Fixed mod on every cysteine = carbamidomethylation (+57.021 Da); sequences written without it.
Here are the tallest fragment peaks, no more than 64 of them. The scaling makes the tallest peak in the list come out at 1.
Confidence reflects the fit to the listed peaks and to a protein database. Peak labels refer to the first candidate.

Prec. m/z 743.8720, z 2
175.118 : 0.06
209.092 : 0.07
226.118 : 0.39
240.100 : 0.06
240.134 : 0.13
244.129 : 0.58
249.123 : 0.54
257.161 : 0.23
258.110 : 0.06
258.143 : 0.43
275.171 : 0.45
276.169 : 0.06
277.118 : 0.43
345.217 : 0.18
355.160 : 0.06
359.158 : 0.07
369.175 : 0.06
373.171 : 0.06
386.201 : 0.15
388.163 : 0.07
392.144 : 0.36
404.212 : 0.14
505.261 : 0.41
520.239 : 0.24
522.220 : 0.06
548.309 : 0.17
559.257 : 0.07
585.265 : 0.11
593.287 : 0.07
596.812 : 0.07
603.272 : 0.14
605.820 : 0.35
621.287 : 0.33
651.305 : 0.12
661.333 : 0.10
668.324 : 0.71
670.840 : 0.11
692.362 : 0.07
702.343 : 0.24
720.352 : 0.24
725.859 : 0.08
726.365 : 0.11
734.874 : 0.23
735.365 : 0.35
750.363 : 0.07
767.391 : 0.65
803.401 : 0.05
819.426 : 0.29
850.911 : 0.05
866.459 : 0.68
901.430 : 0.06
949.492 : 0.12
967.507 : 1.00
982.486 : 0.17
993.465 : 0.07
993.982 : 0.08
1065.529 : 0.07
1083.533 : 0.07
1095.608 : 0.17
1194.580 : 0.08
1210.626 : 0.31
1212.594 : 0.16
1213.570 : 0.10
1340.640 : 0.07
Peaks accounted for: y(2) +QK = 275.171, y(3) +E = 404.212, y(4) +T = 505.261, y(5) +Y = 668.324, y(6) +V = 767.391, y(7) +V = 866.459, y(8) +T = 967.507, y(9) +K = 1095.608, y(9)^2 = 548.309, y(10) +D = 1210.626, y(10)^2 = 605.820, b(2) +FE = 277.118, b(3) +D = 392.144, b(4) +K = 520.239, b(5) +T = 621.287, b(6) +V = 720.352, b(7) +V = 819.426, b(8) +Y = 982.486, b(9) +T = 1083.533, b(11) +EQ = 1340.640, y(2)-18 = 257.161, y(2)-17 = 258.143, y(3)-18 = 386.201, y(6)-17 = 750.363, y(8)-18 = 949.492, y(10)-18^2 = 596.812, y(11)-18^2 = 661.333, b(5)-18 = 603.272, b(6)-18 = 702.343, b(9)-18 = 1065.529, a(2) = 249.123, a(5) = 593.287, a(6) = 692.362, precursor-18^2 = 734.874, precursor-17^2 = 735.365, int. DK = 244.129, int. EQ = 258.110, int. EDK-18 = 355.160, int. TEQ = 359.158, int. EDK = 373.171, int. YTEQ = 522.220
Peptide call: FEDKTVVYTEQK, very high, 99%
PTMs: none
Molecular formula: C67H103N15O23
Calculated monoisotopic mass: 1485.7351 Da
Precursor mass error: -3.8 ppm
Bond coverage: 10 of 11
Order not shown by the fragments: F1-E2

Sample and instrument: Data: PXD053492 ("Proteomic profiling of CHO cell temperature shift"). This sample is of Cricetulus griseus origin. The sample: strain: CHO-K1 (monoclonal antibody producing); material: cells; medium: SFM-II; treatment: 37 °C (no shift). The digestion used trypsin. Acquisition: HCD on Orbitrap Eclipse.